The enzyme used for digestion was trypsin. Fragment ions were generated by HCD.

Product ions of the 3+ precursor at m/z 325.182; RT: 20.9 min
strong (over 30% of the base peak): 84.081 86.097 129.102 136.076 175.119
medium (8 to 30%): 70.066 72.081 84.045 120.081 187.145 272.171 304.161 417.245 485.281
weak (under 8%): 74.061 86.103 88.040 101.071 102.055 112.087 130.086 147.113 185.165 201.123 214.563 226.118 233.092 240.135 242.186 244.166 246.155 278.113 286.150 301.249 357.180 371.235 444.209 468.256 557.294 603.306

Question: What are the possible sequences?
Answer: LKEADIER
Posterior probability: 98%

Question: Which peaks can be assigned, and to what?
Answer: [(84.045, "imm. E-H2O"), (84.081, "imm. K-NH3"), (86.097, "imm. L/I"), (88.040, "imm. D"), (102.055, "imm. E"), (112.087, "imm. R-NH3"), (175.119, "y1"), (242.186, "b2"), (286.150, "y2-H2O"), (304.161, "y2"), (417.245, "y3"), (444.209, "int KEAD"), (557.294, "b5"), (603.306, "y5")]

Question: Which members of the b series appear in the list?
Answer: b2 and b5.